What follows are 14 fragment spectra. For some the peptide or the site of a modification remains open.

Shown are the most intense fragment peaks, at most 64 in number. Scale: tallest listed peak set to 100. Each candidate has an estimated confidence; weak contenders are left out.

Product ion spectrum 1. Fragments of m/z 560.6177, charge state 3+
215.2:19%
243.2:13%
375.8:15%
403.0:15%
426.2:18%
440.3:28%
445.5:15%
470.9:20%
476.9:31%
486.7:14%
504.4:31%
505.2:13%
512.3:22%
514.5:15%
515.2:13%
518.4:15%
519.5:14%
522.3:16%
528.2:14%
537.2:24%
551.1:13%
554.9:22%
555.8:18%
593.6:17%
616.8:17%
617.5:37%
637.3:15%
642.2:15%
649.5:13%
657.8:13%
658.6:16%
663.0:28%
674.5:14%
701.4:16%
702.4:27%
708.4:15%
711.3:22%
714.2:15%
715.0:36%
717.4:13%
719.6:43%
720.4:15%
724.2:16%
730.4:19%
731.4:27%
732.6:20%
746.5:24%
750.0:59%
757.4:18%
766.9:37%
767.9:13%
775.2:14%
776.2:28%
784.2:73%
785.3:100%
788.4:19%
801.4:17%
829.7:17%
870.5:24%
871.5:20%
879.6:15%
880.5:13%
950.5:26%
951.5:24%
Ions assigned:
* 215.2 = a2
* 243.2 = b2
* 375.8 = b6 2+
* 440.3 = b7 2+
* 476.9 = b12 3+
* 504.4 = y4
* 505.2 = y4 iso1
* 554.9 = precursor-H2O 3+
* 617.5 = y5
* 663.0 = y11 2+
* 719.6 = y12 2+
* 730.4 = y6
* 784.2 = y13 2+
* 801.4 = y7
* 879.6 = b7
* 950.5 = b8
Peptide call: IEIHEQEAILHNFS [0.99]
Mass error: -0.1 ppm | Explained intensity: 30% | Bond coverage: 9 of 13

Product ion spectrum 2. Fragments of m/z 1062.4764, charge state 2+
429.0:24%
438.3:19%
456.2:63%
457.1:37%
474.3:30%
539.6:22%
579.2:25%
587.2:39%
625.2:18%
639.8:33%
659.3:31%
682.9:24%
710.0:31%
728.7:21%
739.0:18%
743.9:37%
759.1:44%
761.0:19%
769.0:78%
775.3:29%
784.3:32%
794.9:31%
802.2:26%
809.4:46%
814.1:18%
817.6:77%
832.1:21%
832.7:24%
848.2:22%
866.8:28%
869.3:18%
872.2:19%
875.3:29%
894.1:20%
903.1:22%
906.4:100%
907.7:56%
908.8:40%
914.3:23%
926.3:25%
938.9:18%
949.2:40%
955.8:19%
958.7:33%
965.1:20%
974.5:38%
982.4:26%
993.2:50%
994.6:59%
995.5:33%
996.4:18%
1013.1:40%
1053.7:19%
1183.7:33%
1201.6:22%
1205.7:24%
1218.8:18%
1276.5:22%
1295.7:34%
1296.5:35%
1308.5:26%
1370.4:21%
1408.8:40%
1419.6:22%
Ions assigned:
* 456.2 = b5-H2O
* 474.3 = b5
* 579.2 = y5
* 587.2 = b6
* 809.4 = y7
* 906.4 = y8
* 993.2 = y9
* 1053.7 = precursor-H2O 2+
* 1201.6 = b12-NH3
* 1276.5 = y12-H2O
* 1408.8 = y13
Peptide call: GDTTVIENSDVSPETESSEK [0.90]
Mass error: -0.3 ppm | Explained intensity: 22% | Bond coverage: 7 of 19

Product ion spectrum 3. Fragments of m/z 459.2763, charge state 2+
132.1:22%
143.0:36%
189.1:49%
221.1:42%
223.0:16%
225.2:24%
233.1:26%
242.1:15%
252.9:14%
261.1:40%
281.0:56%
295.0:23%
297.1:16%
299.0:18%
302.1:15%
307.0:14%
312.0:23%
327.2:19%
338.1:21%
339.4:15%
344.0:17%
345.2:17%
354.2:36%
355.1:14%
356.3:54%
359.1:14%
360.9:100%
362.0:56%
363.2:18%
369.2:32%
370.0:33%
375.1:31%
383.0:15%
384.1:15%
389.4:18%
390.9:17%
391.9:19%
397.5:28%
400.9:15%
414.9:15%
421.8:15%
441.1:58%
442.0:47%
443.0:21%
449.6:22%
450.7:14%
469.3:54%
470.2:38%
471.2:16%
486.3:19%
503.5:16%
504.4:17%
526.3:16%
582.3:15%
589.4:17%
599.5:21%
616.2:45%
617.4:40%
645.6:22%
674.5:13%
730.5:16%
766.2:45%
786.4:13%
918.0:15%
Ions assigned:
* 132.1 = y1
* 189.1 = y2
* 225.2 = b2-NH3
* 242.1 = b2
* 302.1 = y3
* 338.1 = b3-H2O
* 356.3 = b3
* 469.3 = b4
* 786.4 = b7
Peptide call: LQNIFLGL [0.98]
Mass error: -0.2 ppm | Explained intensity: 16% | Bond coverage: 6 of 7

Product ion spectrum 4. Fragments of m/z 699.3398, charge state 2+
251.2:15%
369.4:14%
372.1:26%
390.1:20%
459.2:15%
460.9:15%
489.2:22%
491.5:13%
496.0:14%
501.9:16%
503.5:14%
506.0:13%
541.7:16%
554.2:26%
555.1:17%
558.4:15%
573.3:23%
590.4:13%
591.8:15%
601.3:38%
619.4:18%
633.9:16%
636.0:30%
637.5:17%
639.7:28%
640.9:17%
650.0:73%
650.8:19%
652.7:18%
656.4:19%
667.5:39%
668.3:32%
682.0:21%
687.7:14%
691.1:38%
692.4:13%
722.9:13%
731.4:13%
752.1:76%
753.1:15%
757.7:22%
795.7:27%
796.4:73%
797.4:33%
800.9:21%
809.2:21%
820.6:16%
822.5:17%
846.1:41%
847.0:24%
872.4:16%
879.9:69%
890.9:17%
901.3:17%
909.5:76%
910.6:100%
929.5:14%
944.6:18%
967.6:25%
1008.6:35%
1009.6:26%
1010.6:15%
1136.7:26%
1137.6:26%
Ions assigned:
* 390.1 = b3
* 489.2 = b4
* 554.2 = y4
* 619.4 = y10 2+
* 667.5 = y5
* 731.4 = b6
* 796.4 = y6
* 797.4 = y6 iso1
* 909.5 = y7
* 1008.6 = y8
* 1009.6 = y8 iso1
* 1136.7 = y9
Peptide call: C[Carbamidomethyl]TQVIEISEYR [0.99]
Mass error: -0.4 ppm | Explained intensity: 24% | Bond coverage: 7 of 10

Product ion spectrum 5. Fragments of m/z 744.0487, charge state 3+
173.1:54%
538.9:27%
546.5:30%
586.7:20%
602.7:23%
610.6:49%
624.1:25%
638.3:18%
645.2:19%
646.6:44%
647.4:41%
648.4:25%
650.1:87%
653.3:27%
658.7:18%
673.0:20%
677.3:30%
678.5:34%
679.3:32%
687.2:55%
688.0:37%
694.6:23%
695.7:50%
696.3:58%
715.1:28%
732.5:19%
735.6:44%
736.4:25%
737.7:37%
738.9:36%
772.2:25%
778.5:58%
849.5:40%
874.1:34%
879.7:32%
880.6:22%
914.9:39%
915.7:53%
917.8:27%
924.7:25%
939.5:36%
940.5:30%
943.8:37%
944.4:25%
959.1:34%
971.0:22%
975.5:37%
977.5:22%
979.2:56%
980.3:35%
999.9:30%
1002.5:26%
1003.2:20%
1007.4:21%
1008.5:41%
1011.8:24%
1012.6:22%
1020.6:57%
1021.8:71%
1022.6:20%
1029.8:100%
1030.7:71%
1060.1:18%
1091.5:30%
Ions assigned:
* 173.1 = y2
* 610.6 = b12 2+
* 653.3 = b20 3+
* 658.7 = b13 2+
* 879.7 = b18 2+
* 943.8 = b19 2+
* 979.2 = b20 2+
* 1029.8 = b21 2+
Peptide call: QRHELLLGAGSGPGAGQQQATPG [0.80]

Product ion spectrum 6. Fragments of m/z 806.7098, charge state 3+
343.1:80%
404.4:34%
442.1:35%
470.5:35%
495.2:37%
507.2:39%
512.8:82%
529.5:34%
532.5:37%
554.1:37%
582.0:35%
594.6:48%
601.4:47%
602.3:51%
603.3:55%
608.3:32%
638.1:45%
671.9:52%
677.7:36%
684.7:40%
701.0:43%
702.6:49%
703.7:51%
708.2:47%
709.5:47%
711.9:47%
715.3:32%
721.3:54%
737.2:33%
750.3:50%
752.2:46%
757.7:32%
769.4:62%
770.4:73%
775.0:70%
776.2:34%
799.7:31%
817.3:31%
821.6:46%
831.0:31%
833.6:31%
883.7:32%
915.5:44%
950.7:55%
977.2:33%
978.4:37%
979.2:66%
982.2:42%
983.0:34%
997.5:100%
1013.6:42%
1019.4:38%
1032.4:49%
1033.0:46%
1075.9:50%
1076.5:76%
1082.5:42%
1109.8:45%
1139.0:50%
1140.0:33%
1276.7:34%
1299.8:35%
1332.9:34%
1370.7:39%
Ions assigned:
* 343.1 = b4
* 495.2 = y4
* 671.9 = y11 2+
* 721.3 = y12 2+
* 769.4 = y6
* 982.2 = y17 2+
* 997.5 = y8
* 1019.4 = b19 2+
* 1076.5 = b11
* 1139.0 = y20 2+
Peptide call: AAAEISM[Oxidation]GTEVSEEDIC[Carbamidomethyl]NILHL [0.90]
Mass error: -0.6 ppm | Explained intensity: 20% | Bond coverage: 9 of 21

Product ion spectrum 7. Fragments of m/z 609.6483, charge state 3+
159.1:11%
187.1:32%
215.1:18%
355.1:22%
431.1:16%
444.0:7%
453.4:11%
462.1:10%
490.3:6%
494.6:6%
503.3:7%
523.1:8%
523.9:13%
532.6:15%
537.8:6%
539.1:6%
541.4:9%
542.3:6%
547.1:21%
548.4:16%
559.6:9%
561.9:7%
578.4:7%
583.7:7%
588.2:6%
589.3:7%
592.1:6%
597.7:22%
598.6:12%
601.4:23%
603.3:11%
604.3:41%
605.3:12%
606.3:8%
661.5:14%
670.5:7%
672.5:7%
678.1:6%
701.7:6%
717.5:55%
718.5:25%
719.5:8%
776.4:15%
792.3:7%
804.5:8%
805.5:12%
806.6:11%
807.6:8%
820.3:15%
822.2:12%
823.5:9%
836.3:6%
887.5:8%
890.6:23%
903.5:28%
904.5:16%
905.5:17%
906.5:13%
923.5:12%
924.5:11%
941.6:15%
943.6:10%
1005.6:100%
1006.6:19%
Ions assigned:
* 159.1 = imm(W)
* 215.1 = a2
* 444.0 = y7-H2O 2+
* 490.3 = y4
* 503.3 = y8 2+
* 905.5 = b8-H2O
* 906.5 = b8-H2O iso1
* 923.5 = b8
* 1005.6 = y8
* 1006.6 = y8 iso1
Peptide call: ELLHSQNTWLN[Deamidated]TELK [0.90]
Mass error: +1.1 ppm | Explained intensity: 23% | Bond coverage: 3 of 14

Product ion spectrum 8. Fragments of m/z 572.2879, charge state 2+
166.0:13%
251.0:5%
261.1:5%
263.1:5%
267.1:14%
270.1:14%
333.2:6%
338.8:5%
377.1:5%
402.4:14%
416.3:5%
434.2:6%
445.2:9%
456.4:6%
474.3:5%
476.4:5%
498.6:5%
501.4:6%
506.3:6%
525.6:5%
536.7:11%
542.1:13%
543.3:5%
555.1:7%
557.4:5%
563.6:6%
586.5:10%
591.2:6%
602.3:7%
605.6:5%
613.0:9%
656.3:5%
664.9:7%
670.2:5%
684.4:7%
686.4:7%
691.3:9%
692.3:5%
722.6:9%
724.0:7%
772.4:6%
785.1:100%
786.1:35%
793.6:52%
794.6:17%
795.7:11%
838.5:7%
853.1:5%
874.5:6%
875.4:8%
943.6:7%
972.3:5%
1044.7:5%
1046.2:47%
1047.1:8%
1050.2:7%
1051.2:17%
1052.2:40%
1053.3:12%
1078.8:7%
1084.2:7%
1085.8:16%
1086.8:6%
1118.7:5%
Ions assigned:
* 166.0 = y1
* 267.1 = y2
* 270.1 = b3
* 456.4 = b5-H2O
* 474.3 = b5
* 542.1 = y5
* 602.3 = b6
* 670.2 = y6
* 772.4 = b8-H2O
Peptide call: GVIFGQTSSTF [0.75]

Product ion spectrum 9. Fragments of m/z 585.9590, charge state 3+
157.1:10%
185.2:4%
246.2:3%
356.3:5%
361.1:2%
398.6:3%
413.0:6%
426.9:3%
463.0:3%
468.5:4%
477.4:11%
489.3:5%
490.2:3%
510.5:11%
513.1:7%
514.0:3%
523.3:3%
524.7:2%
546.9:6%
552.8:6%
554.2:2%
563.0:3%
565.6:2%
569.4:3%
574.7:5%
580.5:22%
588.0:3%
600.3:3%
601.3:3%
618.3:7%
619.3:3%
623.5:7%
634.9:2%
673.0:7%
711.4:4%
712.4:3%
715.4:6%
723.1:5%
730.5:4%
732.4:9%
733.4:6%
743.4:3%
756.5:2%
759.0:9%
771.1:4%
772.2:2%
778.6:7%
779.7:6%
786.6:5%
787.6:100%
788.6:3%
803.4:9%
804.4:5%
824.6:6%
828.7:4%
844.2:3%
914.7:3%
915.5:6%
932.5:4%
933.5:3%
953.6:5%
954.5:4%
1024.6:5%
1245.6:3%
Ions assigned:
* 157.1 = y1-H2O or b3 2+
* 246.2 = y2
* 413.0 = b7 2+
* 477.4 = b8 2+
* 489.3 = y4
* 523.3 = y9 2+
* 600.3 = y5-H2O
* 618.3 = y5
* 619.3 = y5 iso1
* 711.4 = b6
* 715.4 = y6-NH3
* 723.1 = y12 2+
* 732.4 = y6
* 803.4 = y7
* 804.4 = y7 iso1
* 824.6 = b7
* 932.5 = y8
* 933.5 = y8 iso1
* 953.6 = b8
* 1024.6 = b9
Peptide call: TPLRQDLEANEQDAR [0.99]
Mass error: +0.2 ppm | Explained intensity: 27% | Bond coverage: 8 of 14

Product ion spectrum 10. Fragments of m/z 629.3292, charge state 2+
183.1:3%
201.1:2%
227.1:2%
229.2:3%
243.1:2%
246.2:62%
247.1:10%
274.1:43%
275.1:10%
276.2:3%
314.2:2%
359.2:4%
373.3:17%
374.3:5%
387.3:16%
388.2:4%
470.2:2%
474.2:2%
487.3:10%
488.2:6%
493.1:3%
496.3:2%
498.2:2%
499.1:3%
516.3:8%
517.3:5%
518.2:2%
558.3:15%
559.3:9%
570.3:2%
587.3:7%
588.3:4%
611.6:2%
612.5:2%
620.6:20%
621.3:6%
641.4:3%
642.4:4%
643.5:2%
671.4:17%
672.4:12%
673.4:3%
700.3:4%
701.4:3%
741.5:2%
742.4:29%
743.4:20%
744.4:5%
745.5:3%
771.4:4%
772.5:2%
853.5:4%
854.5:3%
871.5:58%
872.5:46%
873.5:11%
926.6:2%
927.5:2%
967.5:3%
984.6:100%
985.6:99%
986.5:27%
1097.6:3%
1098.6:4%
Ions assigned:
* 246.2 = a2
* 274.1 = b2
* 276.2 = y2
* 359.2 = a3
* 373.3 = y3
* 374.3 = y3 iso1
* 387.3 = b3
* 388.2 = b3 iso1
* 470.2 = y4-NH3
* 487.3 = y4
* 498.2 = b4-H2O
* 516.3 = b4
* 558.3 = y5
* 570.3 = b5-NH3
* 587.3 = b5
* 620.6 = precursor-H2O 2+
* 671.4 = y6
* 700.3 = b6
* 742.4 = y7
* 771.4 = b7
* 772.5 = b7 iso1
* 853.5 = y8-H2O
* 871.5 = y8
* 967.5 = y9-NH3
* 984.6 = y9
* 1097.6 = y10
Peptide call: C[Carbamidomethyl]IIEALANPEK [0.99]
Mass error: +0.3 ppm | Explained intensity: 57% | Bond coverage: 9 of 10

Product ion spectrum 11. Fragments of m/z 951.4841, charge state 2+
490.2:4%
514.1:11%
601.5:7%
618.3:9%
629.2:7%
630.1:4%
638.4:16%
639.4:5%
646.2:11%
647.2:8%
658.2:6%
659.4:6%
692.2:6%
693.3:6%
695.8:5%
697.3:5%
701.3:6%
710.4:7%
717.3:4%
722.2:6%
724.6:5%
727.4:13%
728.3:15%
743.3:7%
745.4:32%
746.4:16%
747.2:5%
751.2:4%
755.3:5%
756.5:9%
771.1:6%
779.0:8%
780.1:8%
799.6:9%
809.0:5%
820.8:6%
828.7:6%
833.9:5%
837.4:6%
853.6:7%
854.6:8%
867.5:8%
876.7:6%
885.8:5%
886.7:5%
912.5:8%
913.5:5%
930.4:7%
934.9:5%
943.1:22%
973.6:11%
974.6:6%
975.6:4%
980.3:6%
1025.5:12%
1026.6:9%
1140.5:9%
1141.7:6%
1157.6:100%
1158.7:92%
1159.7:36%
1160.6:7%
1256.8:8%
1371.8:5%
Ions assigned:
* 618.3 = a6
* 629.2 = b6-NH3
* 638.4 = y6
* 639.4 = y6 iso1
* 646.2 = b6
* 727.4 = b7-H2O
* 728.3 = b7-NH3
* 745.4 = b7
* 746.4 = b7 iso1
* 912.5 = b9-NH3
* 913.5 = b9-NH3 iso1
* 973.6 = y9
* 974.6 = y9 iso1
* 1026.6 = b10
* 1157.6 = y11
* 1158.7 = y11 iso1
* 1256.8 = y12
Peptide call: VESSENVPSPTHPPVVIN [0.99]
Mass error: +0.3 ppm | Explained intensity: 51% | Bond coverage: 5 of 17

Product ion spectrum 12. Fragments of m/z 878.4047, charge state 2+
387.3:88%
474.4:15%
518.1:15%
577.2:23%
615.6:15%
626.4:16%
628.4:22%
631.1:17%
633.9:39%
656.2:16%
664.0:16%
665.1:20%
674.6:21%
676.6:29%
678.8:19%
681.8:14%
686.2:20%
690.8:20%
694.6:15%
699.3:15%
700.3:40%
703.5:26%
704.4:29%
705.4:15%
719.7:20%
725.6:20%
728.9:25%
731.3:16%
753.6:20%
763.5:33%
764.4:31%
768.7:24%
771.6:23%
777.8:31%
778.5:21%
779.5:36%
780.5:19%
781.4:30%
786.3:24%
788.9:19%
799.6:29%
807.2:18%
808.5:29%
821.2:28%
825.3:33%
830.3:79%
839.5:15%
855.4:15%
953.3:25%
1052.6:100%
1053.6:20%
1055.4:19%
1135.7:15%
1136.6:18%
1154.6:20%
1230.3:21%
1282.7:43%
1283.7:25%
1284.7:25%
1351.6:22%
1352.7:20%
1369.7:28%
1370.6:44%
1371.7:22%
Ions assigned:
* 387.3 = y4
* 474.4 = y5
* 704.4 = y7
* 705.4 = y7 iso1
* 777.8 = y14 2+ or b14 2+
* 825.3 = b7
* 953.3 = b8
* 1052.6 = b9
* 1053.6 = b9 iso1
* 1135.7 = b10-H2O
* 1136.6 = b10-NH3
* 1282.7 = b11
* 1283.7 = b11 iso1
* 1351.6 = b12-H2O
* 1352.7 = b12-H2O iso1
* 1369.7 = b12
Peptide call: SDVEHEQQVTESPSLA [0.85]
Mass error: -0.6 ppm | Explained intensity: 32% | Bond coverage: 5 of 15

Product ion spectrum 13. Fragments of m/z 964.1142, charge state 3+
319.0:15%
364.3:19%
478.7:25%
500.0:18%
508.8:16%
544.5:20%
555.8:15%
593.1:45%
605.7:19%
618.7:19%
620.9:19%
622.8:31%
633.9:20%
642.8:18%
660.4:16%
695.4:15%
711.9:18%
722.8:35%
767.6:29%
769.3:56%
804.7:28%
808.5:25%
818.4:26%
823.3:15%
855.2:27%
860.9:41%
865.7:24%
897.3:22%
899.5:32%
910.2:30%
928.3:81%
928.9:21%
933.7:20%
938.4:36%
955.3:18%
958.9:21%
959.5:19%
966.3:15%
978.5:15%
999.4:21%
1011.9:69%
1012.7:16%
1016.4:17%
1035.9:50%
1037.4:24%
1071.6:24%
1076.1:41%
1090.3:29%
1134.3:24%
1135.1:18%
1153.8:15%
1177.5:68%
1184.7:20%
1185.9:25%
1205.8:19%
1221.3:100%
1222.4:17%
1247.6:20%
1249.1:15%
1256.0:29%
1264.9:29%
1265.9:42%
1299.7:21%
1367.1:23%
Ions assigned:
* 364.3 = y3
* 508.8 = b12 2+
* 593.1 = b14 2+
* 642.8 = b15 2+
* 711.9 = y13 2+ or b24-H2O 3+
* 769.3 = y15 2+
* 804.7 = y16 2+
* 999.4 = b12-NH3
* 1011.9 = b23 2+
* 1016.4 = b12
* 1037.4 = y10
* 1076.1 = b24 2+
* 1177.5 = b26 2+
* 1184.7 = b14
Peptide call: KAGTATSPAGSSPAVAGGTQRPAEDSSSSEE [0.70]

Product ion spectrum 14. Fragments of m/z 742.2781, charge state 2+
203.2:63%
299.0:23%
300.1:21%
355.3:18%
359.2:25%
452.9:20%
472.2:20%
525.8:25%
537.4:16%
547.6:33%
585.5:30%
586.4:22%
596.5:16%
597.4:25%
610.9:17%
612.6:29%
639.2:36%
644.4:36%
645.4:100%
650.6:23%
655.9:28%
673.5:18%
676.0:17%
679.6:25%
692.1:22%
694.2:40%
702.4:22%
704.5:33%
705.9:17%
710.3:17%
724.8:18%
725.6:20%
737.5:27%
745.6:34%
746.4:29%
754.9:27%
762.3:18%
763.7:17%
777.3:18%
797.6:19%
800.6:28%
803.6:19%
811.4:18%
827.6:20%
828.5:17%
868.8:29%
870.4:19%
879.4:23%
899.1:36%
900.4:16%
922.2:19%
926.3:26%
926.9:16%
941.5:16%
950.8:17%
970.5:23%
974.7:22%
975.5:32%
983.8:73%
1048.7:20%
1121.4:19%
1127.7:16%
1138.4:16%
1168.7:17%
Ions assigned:
* 203.2 = y2
* 359.2 = b4
* 472.2 = b5
* 585.5 = b6
* 745.6 = b7
* 899.1 = y7
* 1121.4 = b10
Peptide call: DGGELLC[Carbamidomethyl]C[Carbamidomethyl]DTC[Carbamidomethyl]PS [0.55]

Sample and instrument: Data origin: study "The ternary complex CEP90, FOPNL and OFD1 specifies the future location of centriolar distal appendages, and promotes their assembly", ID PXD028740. Sample from Homo sapiens. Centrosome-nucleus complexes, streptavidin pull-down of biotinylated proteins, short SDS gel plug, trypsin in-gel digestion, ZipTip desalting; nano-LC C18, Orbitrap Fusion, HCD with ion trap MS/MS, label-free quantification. Sample conditions: strain: HEK293 Flp-In T-REx; material: centrosome-nucleus complexes; extract: streptavidin pull-down (BioID). Digestion of the proteins employed trypsin. Data were collected with CID fragmentation on Orbitrap Fusion. Expect fragment mass errors of up to 0.5 m/z.